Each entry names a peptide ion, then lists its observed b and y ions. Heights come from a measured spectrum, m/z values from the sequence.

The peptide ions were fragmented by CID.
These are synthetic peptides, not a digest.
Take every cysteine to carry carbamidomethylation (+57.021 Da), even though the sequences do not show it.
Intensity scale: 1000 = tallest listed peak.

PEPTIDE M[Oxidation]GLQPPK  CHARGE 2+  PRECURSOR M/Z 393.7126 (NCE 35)
-----
[147.113,30] y1
[205.064,120] b2
[235.142,30] y4^2
[244.166,60] y2
[291.684,20] y5^2
[318.148,280] b3
[341.218,1000] y3
[446.207,470] b4
[469.277,240] y4
[543.260,40] b5
[582.361,90] y5
[639.382,110] y6
[640.312,50] b6
-----

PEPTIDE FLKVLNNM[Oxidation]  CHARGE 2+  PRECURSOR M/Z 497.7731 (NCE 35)
-----
[166.053,90] y1
[244.665,13] b4^2
[261.160,333] b2
[280.096,244] y2
[367.697,77] y6^2
[389.255,218] b3
[394.139,872] y3
[415.250,77] b7^2
[424.239,128] y7^2
[488.323,244] b4
[507.223,103] y4
[601.407,872] b5
[606.292,513] y5
[715.450,231] b6
[734.387,1000] y6
[829.493,154] b7
[847.471,51] y7
-----

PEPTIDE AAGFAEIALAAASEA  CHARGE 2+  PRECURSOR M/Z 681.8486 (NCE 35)
-----
[306.130,125] y3
[377.167,219] y4
[448.204,312] y5
[519.241,375] y6
[547.251,156] b6
[632.325,312] y7
[660.335,1000] b7
[703.362,250] y8
[731.372,219] b8
[816.446,156] y9
[844.456,563] b9
[915.493,656] b10
[945.489,31] y10
[986.531,500] b11
[1057.568,312] b12
[1144.600,125] b13
-----

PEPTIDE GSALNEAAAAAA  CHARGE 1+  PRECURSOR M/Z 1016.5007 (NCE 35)
-----
[572.267,10] b6
[643.305,30] b7
[714.342,90] b8
[785.379,210] b9
[856.416,630] b10
[927.453,1000] b11
-----

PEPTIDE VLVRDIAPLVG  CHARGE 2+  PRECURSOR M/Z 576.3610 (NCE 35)
-----
[385.245,220] y4
[432.769,40] b8^2
[456.282,40] y5
[489.311,180] b9^2
[526.827,10] y10^2
[538.845,1000] b10^2
[696.440,50] b6
[767.477,330] b7
[939.562,20] y9
[977.614,130] b9
-----

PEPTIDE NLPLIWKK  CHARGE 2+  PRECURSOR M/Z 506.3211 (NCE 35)
-----
[228.134,140] b2
[392.758,250] y6^2
[449.300,30] y7^2
[461.287,30] y3
[551.355,20] b5
[574.371,20] y4
[687.455,20] y5
[737.434,20] b6
[784.508,1000] y6
-----

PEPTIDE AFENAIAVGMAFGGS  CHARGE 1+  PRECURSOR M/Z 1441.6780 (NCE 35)
-----
[533.235,30] b5
[626.260,50] y7
[646.320,50] b6
[717.357,70] b7
[725.329,240] y8
[796.366,350] y9
[816.425,440] b8
[873.446,210] b9
[909.450,80] y10
[980.487,20] y11
[1004.487,370] b10
[1075.524,780] b11
[1094.530,20] y12
[1222.593,1000] b12
[1223.573,140] y13
[1279.614,580] b13
[1336.635,670] b14
[1370.641,10] y14
-----